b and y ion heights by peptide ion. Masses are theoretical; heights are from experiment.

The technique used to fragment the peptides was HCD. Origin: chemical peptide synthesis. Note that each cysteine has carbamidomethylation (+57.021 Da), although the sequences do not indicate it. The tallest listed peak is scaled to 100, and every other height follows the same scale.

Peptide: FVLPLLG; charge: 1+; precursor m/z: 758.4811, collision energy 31
189.123 16 y2+
247.144 42 b2+
302.207 8 y3+
360.228 12 b3+
399.260 100 y4+
457.281 16 b4+
512.344 28 y5+
570.365 13 b5+

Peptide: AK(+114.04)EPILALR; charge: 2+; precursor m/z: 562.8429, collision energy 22
175.119 8 y1+
288.203 5 y2+
314.182 35 b2+
359.240 9 y3+
443.225 54 b3+
472.324 7 y4+
527.324 15 y8++
653.362 5 b5+
682.461 100 y6+
766.446 5 b6+
811.504 86 y7+
837.483 5 b7+
950.567 6 b8+

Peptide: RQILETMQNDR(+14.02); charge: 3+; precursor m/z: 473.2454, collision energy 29
189.135 33 y1+
256.171 3 b4++
273.635 2 y4++
285.167 7 b2+
304.162 14 y2+
320.692 2 b5++
339.155 6 y5++
371.216 3 b6++
398.251 38 b3+
418.204 43 y3+
511.335 36 b4+
546.263 100 y4+
640.378 62 b5+
677.304 29 y5+
741.425 50 b6+
778.351 22 y6+
872.466 9 b7+
907.394 8 y7+

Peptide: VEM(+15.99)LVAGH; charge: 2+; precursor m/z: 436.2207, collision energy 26
156.077 29 y1+
213.098 25 y2+
229.118 64 b2+
284.135 62 y3+
322.165 24 y6++
376.154 26 b3+
383.204 49 y4+
386.687 22 y7++
489.238 10 b4+
496.288 59 y5+
588.306 3 b5+
643.323 100 y6+
772.366 31 y7+

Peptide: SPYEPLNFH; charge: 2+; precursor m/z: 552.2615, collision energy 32
156.077 42 y1+
185.092 32 b2+
303.145 19 y2+
314.166 8 y5++
348.155 22 b3+
417.188 20 y3+
477.198 19 b4+
508.745 20 y8++
530.272 9 y4+
627.325 100 y5+
756.367 16 y6+
801.378 1 b7+
919.431 24 y7+
948.446 1 b8+

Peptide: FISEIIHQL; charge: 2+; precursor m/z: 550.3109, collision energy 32
132.102 4 y1+
260.160 9 y2+
261.160 26 b2+
348.192 6 b3+
397.219 73 y3+
477.234 4 b4+
510.303 19 y4+
623.388 14 y5+
752.430 8 y6+
839.462 100 y7+
840.461 31 b7+
952.546 7 y8+

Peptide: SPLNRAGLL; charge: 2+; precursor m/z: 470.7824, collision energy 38
132.102 19 y1+
185.092 19 b2+
245.186 4 y2+
284.664 1 b5++
298.176 3 b3+
348.693 1 b7++
427.266 14 y8++
529.346 9 y5+
568.320 5 b5+
639.357 2 b6+
643.389 79 y6+
696.379 20 b7+
756.473 100 y7+
809.463 8 b8+
853.525 12 y8+

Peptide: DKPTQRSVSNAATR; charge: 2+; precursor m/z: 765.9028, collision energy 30
175.119 3 y1+
644.342 5 y12++
708.389 100 y13++
805.416 1 y8+

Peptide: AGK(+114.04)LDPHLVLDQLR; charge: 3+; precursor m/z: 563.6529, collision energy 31
129.066 2 b2+
175.119 2 y1+
300.161 2 b5++
371.204 21 b3+
416.262 7 y3+
417.217 5 b7++
473.759 3 b8++
484.288 6 b4+
497.296 25 y8++
523.293 1 b9++
531.289 6 y4+
545.822 100 y9++
599.315 30 b5+
603.336 3 y10++
644.373 18 y5+
659.878 10 y11++
696.367 1 b6+
743.441 30 y6+
780.946 4 y12++
809.457 3 y13++
833.426 2 b7+
856.525 35 y7+
993.584 2 y8+
1090.637 2 y9+

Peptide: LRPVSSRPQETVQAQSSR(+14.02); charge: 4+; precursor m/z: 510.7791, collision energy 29
189.135 7 y1+
246.132 3 y4++
270.192 5 b2+
276.167 10 y2+
277.176 1 b5++
281.651 2 y5++
345.680 2 y6++
363.199 62 y3+
384.216 2 b10+++
417.898 8 b11+++
491.257 48 y4+
510.259 30 y9++
517.286 1 b14+++
562.294 66 y5+
575.820 35 b10++
626.344 86 b11++
675.878 100 b12++
690.353 29 y6+
700.866 2 y12++
739.907 60 b13++
775.426 22 b14++

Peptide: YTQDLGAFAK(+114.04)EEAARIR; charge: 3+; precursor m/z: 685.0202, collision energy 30
175.119 5 y1+
265.118 10 b2+
288.203 1 y2+
293.693 1 y5++
393.177 2 b3+
422.735 2 y7++
508.204 6 b4+
543.804 3 y8++
579.323 8 y9++
586.378 1 y5+
652.857 20 y10++
688.376 15 y11++
715.421 1 y6+
716.886 100 y12++
773.428 62 y13++
830.942 81 y14++
894.971 80 y15++
945.495 30 y16++

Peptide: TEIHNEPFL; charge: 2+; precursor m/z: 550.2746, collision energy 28
132.102 49 y1+
231.098 26 b2+
279.170 19 y2+
362.667 17 b6++
376.223 27 y3+
411.193 100 b7++
481.241 15 b4+
484.727 7 b8++
595.283 17 b5+
724.326 97 b6+
756.367 3 y6+
821.379 28 b7+
869.452 12 y7+
968.447 55 b8+
998.494 2 y8+